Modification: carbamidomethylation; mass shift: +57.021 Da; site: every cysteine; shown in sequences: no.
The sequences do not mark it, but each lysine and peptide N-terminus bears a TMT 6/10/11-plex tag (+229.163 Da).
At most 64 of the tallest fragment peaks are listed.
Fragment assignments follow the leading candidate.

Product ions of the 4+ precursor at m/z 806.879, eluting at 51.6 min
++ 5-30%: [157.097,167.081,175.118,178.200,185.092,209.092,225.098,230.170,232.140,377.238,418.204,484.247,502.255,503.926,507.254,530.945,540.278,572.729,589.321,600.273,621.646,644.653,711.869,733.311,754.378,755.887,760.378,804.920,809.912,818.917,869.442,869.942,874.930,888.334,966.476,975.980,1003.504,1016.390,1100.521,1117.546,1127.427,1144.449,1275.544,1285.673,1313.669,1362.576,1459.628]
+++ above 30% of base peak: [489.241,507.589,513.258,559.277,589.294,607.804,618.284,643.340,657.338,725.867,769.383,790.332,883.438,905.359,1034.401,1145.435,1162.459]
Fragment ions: {"y1": 175.118, "y2": 232.140, "y4": 418.204, "y5": 489.241, "y6": 618.284, "y7": 733.311, "y8": 790.332, "y9": 905.359, "y10": 1034.401, "y11": 1162.459, "y12": 1275.544, "y13": 1362.576, "y14": 1459.628, "b1": 377.238, "b3": 589.321, "b6": 1003.504, "b6^2": 502.255, "b7": 1117.546, "b7^2": 559.277, "b8^2": 607.804, "b9": 1313.669, "b9^2": 657.338, "b10^2": 725.867, "b10^3": 484.247, "b11^2": 769.383, "b11^3": 513.258, "b12^2": 818.917, "b13^2": 883.438, "b13^3": 589.294, "b14^3": 621.646, "y6-H2O": 600.273, "y9-NH3": 888.334, "y10-H2O": 1016.390, "y11-H2O": 1144.449, "y11-NH3": 1145.435, "y11-H2O^2": 572.729, "b7-NH3": 1100.521, "b11-H2O^2": 760.378, "b12-H2O^2": 809.912, "b13-NH3^2": 874.930, "b15-H2O^2": 966.476, "a9": 1285.673, "internal PS-CO": 157.097, "internal PS-H2O": 167.081, "internal PS": 185.092, "internal HS": 225.098, "cleaved tag": 230.170}
Call: FPDREENPVHSVEPSIQEN(+0.98)GDEAGEGR, very strong, 99%
PTMs: deamidation on N19
Chemical formula: C132[13C]4H207N38[15N]O52
Theoretical neutral mass: 3223.4857 Da
From protein: Vigilin (Hdlbp, Q8VDJ3)
Protein positions: 909-935
Taxon: Mus musculus
Precursor neutral mass: 3223.487 Da
Order not fixed by the main ion series: P2-D3, R4-E6, G24-E25

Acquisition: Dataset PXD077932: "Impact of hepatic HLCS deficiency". Source species: Mus musculus. Conditions of this sample: run type: fraction series; material: liver; genotype: Hlcs floxed; time: 24 h fasted; tmt mix: eGFP-injected control and iCre-injected Hlcs liver knockout; fraction: 8. Digest: trypsin. Spectra from Orbitrap Fusion Lumos, fragmentation method HCD.